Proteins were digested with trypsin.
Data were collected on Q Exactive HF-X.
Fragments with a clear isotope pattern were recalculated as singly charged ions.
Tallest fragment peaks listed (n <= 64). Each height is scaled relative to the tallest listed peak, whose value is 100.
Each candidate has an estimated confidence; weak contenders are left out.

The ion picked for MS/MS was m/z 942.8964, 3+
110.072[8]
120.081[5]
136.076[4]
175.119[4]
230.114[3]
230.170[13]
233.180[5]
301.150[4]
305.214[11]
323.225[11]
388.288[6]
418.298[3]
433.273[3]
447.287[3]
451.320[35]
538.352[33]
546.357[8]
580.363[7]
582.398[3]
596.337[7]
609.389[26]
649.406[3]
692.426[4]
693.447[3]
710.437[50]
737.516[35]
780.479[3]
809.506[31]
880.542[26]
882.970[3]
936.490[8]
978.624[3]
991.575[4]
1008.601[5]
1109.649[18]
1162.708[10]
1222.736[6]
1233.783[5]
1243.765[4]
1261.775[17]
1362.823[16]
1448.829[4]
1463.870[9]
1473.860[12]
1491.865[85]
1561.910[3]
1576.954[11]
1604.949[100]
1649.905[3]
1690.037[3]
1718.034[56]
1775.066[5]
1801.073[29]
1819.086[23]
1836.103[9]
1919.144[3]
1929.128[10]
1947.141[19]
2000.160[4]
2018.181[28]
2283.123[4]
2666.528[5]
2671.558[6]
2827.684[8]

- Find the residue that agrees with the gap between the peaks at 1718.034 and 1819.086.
  Gap 101.052: threonine (T), residue mass 101.048.

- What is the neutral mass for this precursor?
  2825.667 Da. Working: subtract the proton mass 1.00728 from the m/z, then multiply by 3.

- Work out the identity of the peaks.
  y1 +K[+304.2071] = 451.32 | y2 +S = 538.35 | y3 +A = 609.39 | y4 +T = 710.44 | y5 +V = 809.51 | y6 +A = 880.54 | y7 +Q = 1008.60 | y8 +T = 1109.65 | y9 +L = 1222.74 | b1 +[+304.2071]-K[+304.2071] = 737.52 | b4 +PSG = 978.62 | b6 +PS = 1162.71 | b7 +V = 1261.78 | b8 +T = 1362.82 | b9 +E = 1491.87 | b10 +L = 1604.95 | b11 +L = 1718.03 | b12 +T = 1819.09 | b13 +Q = 1947.14 | b14 +A = 2018.18 | y4-H2O = 692.43 | y7-NH3 = 991.58 | b7-H2O = 1243.77 | b9-H2O = 1473.86 | b12-H2O = 1801.07 | b13-H2O = 1929.13 | b14-H2O = 2000.16 | a7 = 1233.78 | a9 = 1463.87 | a10 = 1576.95 | a11 = 1690.04 | a13 = 1919.14 | int. TQ = 230.11 | int. TQA = 301.15 | tag ion = 305.21

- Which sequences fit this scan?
  [+304.2071]-K[+304.2071]PSGPSVTELLTQAVTASK[+304.2071]
Certainty: almost certain, 99%
Not ruled out: n/a